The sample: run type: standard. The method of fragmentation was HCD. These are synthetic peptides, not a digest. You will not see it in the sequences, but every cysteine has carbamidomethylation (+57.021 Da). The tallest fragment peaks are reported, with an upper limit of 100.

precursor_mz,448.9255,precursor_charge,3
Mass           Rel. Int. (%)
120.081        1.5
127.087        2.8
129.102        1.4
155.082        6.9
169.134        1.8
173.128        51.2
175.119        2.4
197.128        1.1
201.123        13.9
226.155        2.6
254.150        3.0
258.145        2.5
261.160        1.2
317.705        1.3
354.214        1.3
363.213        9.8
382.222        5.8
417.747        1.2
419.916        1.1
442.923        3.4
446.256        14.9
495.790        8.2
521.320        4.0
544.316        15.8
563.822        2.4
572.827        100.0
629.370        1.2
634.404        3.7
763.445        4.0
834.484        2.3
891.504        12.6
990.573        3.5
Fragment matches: 175.12 [y1 +R], 521.32 [y4 +AFK], 261.16 [y4++], 634.40 [y5 +L], 317.71 [y5++], 763.45 [y6 +E], 382.22 [y6++], 834.48 [y7 +A], 417.75 [y7++], 891.50 [y8 +G], 446.26 [y8++], 990.57 [y9 +V], 495.79 [y9++], 544.32 [y10++ +P], 363.21 [y10+++], 572.83 [y11++ +G], 629.37 [y12++ +L], 419.92 [y12+++], 201.12 [b2 +SL], 258.15 [b3 +G], 563.82 [y11-H2O++], 173.13 [a2], 442.92 [precursor-H2O+++], 127.09 [internal-GP-CO], 155.08 [internal-GP], 169.13 [internal-PV-CO], 197.13 [internal-PV], 254.15 [internal-GPV], 120.08 [immonium F]
Interpretation: SLGPVGAELAFKR
Est. probability: 0.99
Chemical formula: C61H101N17O17; Error: -1.1 ppm; Explained intensity: 98%